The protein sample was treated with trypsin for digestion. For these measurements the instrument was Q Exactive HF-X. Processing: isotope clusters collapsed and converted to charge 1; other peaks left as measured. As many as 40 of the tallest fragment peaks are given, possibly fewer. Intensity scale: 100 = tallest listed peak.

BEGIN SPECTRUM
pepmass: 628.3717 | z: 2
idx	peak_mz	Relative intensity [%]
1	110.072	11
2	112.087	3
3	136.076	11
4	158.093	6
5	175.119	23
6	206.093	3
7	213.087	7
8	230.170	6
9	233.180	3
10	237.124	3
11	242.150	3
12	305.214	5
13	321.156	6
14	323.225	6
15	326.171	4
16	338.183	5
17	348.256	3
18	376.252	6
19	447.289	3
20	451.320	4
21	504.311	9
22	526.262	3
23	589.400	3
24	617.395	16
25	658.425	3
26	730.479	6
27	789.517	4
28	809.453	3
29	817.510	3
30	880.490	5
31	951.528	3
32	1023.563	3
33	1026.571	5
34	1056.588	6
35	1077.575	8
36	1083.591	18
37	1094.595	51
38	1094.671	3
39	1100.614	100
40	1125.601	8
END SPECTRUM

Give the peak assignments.
175.119  y1 +R
338.183  y2 +Y
526.262  y4 +ST
809.453  y7 +GLL
880.490  y8 +A
376.252  b1 +[TMTpro]-A
447.289  b2 +A
504.311  b3 +G
617.395  b4 +L
730.479  b5 +L
817.510  b6 +S
158.093  y1-17
321.156  y2-17
348.256  a1
589.400  a4
789.517  a6
242.150  int AGL
112.087  imm R-17
136.076  imm Y
305.214  tag ion

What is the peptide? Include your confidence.
#1 [TMTpro]-AAGLLSTYR: confident

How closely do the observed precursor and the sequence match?
The theoretical value, m/z 628.3701, yields a relative error of +2.5 ppm.

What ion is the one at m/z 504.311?
What appears at m/z 504.311 is b3, namely the first 3 residues (AAG), charge 1+.

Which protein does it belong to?
Collagen alpha-1(XV) chain (COL15A1, P39059), residues 1243 to 1251.

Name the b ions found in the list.
b1, b2, b3, b4, b5 and b6.